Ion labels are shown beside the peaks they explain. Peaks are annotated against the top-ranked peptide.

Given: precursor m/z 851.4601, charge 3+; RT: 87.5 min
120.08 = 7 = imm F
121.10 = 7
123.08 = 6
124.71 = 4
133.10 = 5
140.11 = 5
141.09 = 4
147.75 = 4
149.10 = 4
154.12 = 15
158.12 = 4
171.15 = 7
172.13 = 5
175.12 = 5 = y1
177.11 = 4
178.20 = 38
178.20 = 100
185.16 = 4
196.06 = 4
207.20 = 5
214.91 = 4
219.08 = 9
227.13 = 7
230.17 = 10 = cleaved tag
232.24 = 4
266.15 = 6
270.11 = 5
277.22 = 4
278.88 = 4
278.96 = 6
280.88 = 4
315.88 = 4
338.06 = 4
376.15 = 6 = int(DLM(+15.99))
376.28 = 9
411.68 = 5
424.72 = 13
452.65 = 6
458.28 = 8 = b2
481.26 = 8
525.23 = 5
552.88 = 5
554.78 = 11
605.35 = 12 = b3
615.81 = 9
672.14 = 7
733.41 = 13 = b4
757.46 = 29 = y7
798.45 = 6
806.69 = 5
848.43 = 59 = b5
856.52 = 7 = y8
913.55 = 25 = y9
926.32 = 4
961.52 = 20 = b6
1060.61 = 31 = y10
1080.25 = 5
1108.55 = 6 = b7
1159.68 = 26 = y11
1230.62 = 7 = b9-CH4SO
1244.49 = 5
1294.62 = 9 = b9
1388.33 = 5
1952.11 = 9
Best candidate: (+229.16)-DLFQDLM(+15.99)ADVVFGVPSVIVSR
Posterior probability: 0.99
PTMs: a TMT 6/10/11-plex tag on the N-terminus and oxidation on M7 | Source protein: Carboxylesterase 1D (Ces1d, Q8VCT4) | Protein positions: 413-433 | Neutral mass: 2551.358 Da

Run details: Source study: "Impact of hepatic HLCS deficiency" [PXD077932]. Taxonomy: Mus musculus. Recorded for this sample: run type: fraction series; material: liver; genotype: Hlcs floxed; time: 24 h fasted; tmt mix: eGFP-injected control and iCre-injected Hlcs liver knockout; fraction: 10. Proteins were proteolysed with trypsin. Setup: Orbitrap Fusion Lumos, HCD.